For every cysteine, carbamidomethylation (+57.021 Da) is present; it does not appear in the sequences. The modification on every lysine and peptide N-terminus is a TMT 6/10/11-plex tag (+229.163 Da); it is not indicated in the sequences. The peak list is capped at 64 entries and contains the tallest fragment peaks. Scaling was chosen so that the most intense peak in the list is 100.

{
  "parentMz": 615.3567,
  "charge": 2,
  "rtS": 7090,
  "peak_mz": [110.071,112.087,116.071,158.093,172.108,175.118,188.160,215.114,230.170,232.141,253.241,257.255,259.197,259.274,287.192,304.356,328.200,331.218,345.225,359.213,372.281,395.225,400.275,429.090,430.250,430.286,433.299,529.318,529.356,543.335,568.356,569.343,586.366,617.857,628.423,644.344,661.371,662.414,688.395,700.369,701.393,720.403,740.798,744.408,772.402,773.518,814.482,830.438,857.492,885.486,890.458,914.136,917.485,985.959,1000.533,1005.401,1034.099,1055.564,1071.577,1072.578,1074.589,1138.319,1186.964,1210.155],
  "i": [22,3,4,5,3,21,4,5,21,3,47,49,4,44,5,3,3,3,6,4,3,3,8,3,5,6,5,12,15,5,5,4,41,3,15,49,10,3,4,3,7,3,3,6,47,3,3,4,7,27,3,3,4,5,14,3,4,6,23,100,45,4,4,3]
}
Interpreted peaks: 175.118 [y1 +R], 232.141 [y2 +G], 345.225 [y3 +L], 586.366 [y5 +QL], 701.393 [y6 +D], 830.438 [y7 +E], 287.192 [b1 +G], 400.275 [b2 +L], 529.318 [b3 +E], 644.344 [b4 +D], 772.402 [b5 +Q], 885.486 [b6 +L], 158.093 [y1-NH3], 215.114 [y2-NH3], 328.200 [y3-NH3], 569.343 [y5-NH3], 259.197 [a1], 372.281 [a2], 744.408 [a5], 857.492 [a6], 112.087 [R-NH3 immonium], 230.170 [tag ion]
Candidates, best first:
1. GLEDQLLGR, 99%
Molecular formula: C50[13C]4H93N14[15N]O17; Mass error: +0.8 ppm; Share of listed intensity explained: 37%; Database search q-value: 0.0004; Observed mass: 1228.699 Da; Order taken from the database: none

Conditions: The sample originates from Mytilus galloprovincialis. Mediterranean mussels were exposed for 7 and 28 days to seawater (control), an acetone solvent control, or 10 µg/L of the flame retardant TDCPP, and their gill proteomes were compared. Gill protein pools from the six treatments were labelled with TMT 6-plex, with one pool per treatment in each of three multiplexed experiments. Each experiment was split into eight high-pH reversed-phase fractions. Sample details: run type: fraction series; material: gills; mixed conditions: control, solvent control (acetone) and TDCPP 10 µg/L at 7 and 28 days; extract: high pH reversed-phase peptide fraction; fraction: fraction 3. For digestion, trypsin was used. Instrument used: LTQ Orbitrap Elite.